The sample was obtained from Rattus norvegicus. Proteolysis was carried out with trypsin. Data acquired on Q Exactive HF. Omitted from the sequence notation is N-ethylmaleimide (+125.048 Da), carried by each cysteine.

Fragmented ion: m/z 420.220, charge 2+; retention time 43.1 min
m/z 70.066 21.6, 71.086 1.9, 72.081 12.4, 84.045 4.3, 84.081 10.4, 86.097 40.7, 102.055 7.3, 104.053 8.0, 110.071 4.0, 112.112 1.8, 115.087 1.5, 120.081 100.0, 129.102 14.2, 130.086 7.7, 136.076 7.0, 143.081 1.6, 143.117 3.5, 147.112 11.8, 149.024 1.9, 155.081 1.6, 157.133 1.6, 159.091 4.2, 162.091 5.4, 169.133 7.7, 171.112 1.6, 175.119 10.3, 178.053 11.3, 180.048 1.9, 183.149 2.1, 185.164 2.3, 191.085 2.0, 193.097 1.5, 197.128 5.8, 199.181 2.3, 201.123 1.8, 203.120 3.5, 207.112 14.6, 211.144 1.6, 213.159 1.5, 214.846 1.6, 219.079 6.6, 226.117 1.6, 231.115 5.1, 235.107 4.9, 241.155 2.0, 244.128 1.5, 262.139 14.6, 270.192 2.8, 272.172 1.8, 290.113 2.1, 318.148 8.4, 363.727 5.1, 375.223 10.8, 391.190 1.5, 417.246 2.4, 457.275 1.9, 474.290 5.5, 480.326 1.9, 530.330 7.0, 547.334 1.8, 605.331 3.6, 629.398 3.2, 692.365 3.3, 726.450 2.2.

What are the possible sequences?
FSMVIDK (prob. 99%)

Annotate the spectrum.
72.081 [immonium V], 84.081 [immonium K-NH3], 86.097 [immonium L/I], 104.053 [immonium M], 120.081 [immonium F], 129.102 [y(1)-H2O], 130.086 [y(1)-NH3], 147.112 [y(1)], 185.164 [int(VI-CO)], 191.085 [int(SM-CO)], 203.120 [int(MV-CO)], 207.112 [a(2)], 213.159 [int(VI)], 219.079 [int(SM)], 231.115 [int(MV)], 235.107 [b(2)], 244.128 [y(2)-H2O], 262.139 [y(2)], 318.148 [int(SMV)], 375.223 [y(3)], 474.290 [y(4)], 605.331 [y(5)], 692.365 [y(6)]

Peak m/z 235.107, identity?
For m/z 235.107, the assignment is b(2): the first 2 residues (FS), charge 1+.

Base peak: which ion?
m/z 120.081, ion immonium F, the immonium ion of phenylalanine.